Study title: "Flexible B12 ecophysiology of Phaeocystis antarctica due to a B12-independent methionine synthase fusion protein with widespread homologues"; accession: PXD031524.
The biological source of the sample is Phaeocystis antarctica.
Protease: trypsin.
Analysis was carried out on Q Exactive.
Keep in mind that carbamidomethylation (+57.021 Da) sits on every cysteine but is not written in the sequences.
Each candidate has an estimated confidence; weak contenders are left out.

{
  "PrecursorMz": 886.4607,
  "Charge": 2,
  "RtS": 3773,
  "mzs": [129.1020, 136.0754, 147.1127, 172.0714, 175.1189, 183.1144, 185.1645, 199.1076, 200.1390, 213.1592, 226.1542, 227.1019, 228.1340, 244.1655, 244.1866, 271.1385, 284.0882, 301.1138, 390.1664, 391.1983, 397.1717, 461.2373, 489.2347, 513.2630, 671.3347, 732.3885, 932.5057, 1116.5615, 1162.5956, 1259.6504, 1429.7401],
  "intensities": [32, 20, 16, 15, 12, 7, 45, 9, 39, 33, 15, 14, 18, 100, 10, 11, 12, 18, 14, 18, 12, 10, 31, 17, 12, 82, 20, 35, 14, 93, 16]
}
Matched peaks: y1 +K (147.1127), y2 +P (244.1655), y6 (732.3885), y8 +SL (932.5057), y10 +TE (1162.5956), y11 +P (1259.6504), b2 +LV (213.1592), b5 +GNE (513.2630), y1-H2O (129.1020), y2-H2O (226.1542), a2 (185.1645), int GN (172.0714), int PT (199.1076), int EP (227.1019), int VGN (271.1385), int GNE (301.1138), int PEY (390.1664), int PEYV (489.2347), imm. Y (136.0754)
Top candidate: LVGNEPTESLPEYVPK
Est. probability: 0.90
Mass error: +1.6 ppm
Matched intensity: 75%
Bonds covered: 7 of 15
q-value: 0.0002
Protein match: Uncharacterized protein (PANT1444_LOCUS6583, A0A7S0EBK1)
Neutral mass: 1770.907 Da